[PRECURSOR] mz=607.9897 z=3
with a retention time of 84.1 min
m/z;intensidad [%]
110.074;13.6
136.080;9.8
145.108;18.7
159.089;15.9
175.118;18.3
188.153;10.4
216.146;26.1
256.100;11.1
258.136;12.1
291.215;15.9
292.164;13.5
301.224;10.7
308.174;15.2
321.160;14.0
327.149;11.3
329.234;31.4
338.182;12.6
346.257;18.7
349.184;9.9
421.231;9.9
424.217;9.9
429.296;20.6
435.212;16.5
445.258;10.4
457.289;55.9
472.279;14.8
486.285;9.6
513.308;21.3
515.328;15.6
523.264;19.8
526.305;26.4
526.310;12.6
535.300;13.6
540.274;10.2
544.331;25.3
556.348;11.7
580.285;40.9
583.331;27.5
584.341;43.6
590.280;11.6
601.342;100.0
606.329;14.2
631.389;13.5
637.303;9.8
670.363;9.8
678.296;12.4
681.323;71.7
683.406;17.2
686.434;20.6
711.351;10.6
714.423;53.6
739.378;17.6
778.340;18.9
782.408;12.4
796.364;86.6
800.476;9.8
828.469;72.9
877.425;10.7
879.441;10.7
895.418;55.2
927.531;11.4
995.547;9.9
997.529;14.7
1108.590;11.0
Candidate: (itraq4)-ALQSGINVVDTGANYR
Probability: 0.99
PTMs: an iTRAQ 4-plex tag on the N-terminus | Theoretical neutral mass: 1820.9503 Da | Error: -1.6 ppm | From protein: Aldo/keto reductase (DN052_09020, A0A2W1K1S4) | Taxon: Acidithiobacillus ferrooxidans | Measured neutral mass: 1820.947 Da | Order taken from the database: A13-N14
Marked peaks: cleaved tag at 145.11, y1 at 175.12, a1 at 188.15, b1 at 216.15, y2-NH3 at 321.16, b2 at 329.23, y2 at 338.18, a3 at 429.30, b3 at 457.29, y4 at 523.26, b4-H2O at 526.31, b4 at 544.33, y5 at 580.29, b5-H2O at 583.33, b5 at 601.34, y6 at 681.32, a6 at 686.43, b6 at 714.42, y7-H2O at 778.34, y7 at 796.36, a7 at 800.48, b7 at 828.47, y8-H2O at 877.43, y8 at 895.42, b8 at 927.53

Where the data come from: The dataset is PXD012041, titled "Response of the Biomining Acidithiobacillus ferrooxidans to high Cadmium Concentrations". The biological source of the sample is Acidithiobacillus ferrooxidans ATCC 53993. Cells washed, sonicated; proteins precipitated, reduced (TCEP), alkylated (MMTS), trypsin-digested, iTRAQ 4-plex labelled (114 control, 115 adapted 100 mM CdSO4, 116 75 mM CdSO4 shock), pooled; nanoLC C18 250 min gradient, TripleTOF 5600 IDA. Conditions of this sample: strain: ATCC 53993; material: cells; itraq mix: control (114), adapted to 100 mM CdSO4 (115), 60 min shock in 75 mM CdSO4 (116). The protein sample was treated with trypsin for digestion. Acquisition instrument: TripleTOF 5600.